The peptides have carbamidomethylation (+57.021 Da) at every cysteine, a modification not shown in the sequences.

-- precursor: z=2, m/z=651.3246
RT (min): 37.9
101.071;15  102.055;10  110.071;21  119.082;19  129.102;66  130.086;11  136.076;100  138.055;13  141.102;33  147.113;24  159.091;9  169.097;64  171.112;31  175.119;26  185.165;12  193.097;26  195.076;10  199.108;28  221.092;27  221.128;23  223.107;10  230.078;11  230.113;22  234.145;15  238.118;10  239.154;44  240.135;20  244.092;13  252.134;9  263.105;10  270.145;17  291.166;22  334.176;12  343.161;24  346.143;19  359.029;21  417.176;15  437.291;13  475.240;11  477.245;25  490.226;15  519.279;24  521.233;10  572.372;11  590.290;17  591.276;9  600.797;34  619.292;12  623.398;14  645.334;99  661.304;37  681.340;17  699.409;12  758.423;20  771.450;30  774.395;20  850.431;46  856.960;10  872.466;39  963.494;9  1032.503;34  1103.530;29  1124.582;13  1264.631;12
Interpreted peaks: 129.102 y_1-H2O | 130.086 y_1-NH3 | 147.113 y_1 | 159.091 imm. W | 171.112 a_2 | 199.108 b_2 | 234.145 y_2 | 252.134 b_3-H2O | 270.145 b_3 | 291.166 y_3 | 477.245 y_4 | 600.797 y_11^2 | 645.334 y_6 | 758.423 y_7 | 872.466 y_8 | 1032.503 y_9 | 1103.530 y_10
ID: TPACNLPAWGSK 90%
Modifications: only the fixed ones
Formula: C57H88N16O17S
Theoretical neutral mass: 1300.6234 Da
Error: +8.6 ppm
Bonds covered: 10 of 11
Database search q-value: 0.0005
Protein match: Nop domain-containing protein (SMACR_04301, A0A8S9A1L3)
Residues: 304-315
Taxon: Sordaria macrospora

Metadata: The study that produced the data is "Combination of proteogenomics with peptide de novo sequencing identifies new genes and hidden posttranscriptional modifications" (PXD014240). Source organism: Sordaria macrospora. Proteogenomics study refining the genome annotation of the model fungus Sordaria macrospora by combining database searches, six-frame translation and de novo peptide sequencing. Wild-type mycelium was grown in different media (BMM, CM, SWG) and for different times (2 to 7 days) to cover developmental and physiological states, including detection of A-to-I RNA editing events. Sample details: strain: R19027 (wild type); genotype: wild type; genome: PRJNA391581; material: mycelium; time: 7 days; medium: BMM liquid medium; method: trypsin digestion, pH 8. Enzyme: trypsin.